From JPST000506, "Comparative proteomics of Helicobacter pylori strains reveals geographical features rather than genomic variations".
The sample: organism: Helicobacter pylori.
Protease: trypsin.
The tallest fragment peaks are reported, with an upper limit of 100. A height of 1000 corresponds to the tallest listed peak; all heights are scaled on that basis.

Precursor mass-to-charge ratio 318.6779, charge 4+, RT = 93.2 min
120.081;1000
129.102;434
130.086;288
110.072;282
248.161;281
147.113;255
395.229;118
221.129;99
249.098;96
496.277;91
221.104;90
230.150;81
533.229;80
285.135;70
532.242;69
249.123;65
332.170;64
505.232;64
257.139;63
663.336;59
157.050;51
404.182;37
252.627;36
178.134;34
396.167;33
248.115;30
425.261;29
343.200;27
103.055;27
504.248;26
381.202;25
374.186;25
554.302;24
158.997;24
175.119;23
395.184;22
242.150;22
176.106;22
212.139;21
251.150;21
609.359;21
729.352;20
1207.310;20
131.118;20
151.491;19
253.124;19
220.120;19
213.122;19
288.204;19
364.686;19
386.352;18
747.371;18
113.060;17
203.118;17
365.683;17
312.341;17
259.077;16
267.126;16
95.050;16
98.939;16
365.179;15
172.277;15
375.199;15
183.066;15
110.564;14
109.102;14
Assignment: LQHFHLTFTK
Assignment confidence: near certain
Modified residues: none
Error: +0.2 ppm
Cleavages seen: 6 of 9
Residues the ladder does not order: L1-Q2, H3-H5
Matched peaks:
ion	m/z
immonium H	110.07
immonium F	120.08
y1-H2O	129.10
y1-NH3	130.09
y1	147.11
int TF-CO	221.13
y2-H2O	230.15
b2	242.15
y2	248.16
int TF	249.12
int HL	251.15
int HF-CO	257.14
int HF	285.14
b5²⁺	332.17
y3	395.23
y4	496.28
y5	609.36
b5	663.34